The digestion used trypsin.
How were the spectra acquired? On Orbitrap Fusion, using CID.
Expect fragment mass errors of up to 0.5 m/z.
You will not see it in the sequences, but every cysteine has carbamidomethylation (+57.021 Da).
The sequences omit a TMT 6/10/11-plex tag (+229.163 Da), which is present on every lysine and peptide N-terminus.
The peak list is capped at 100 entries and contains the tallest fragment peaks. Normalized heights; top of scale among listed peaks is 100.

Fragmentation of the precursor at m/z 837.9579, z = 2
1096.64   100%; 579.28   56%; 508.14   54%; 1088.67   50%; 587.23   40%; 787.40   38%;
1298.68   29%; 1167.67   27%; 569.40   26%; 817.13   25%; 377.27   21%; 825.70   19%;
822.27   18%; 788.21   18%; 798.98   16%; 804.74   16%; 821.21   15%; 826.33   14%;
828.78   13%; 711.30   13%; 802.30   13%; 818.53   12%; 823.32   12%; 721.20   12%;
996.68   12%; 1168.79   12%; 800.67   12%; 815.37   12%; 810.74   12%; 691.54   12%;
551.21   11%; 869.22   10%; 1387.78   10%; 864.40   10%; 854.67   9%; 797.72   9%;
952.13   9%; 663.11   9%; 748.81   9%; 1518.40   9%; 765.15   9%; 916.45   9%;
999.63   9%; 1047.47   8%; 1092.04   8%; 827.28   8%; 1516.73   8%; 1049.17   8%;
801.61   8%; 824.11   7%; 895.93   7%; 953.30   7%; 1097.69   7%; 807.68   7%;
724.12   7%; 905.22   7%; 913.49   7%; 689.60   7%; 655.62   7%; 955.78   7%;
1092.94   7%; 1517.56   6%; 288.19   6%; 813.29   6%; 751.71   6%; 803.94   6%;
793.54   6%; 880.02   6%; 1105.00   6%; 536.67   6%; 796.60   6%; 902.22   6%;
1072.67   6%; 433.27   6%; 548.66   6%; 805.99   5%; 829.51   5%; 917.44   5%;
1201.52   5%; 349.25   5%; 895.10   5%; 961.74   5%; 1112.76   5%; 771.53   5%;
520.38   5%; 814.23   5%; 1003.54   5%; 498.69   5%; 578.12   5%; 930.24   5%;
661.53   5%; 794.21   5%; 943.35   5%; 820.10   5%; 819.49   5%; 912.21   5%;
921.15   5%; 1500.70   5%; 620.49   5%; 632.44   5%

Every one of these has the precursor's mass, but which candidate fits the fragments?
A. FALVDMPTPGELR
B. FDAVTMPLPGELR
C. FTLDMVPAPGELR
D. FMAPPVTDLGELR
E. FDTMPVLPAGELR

D, i.e. FMAPPVTDLGELR.

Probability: 0.99
Explained peaks: 1096.64: y10, 579.28: b3, 508.14: b2, 1088.67: b8, 587.23: y5, 1298.68: y12, 1167.67: y11, 569.40: y5-H2O, 377.27: b1, 828.78: parent-H2O^2, 1168.79: y11 isotope, 551.21: a3, 1387.78: b11, 999.63: y9, 1097.69: y10 isotope, 288.19: y2, 1201.52: b9, 349.25: a1, 1500.70: b12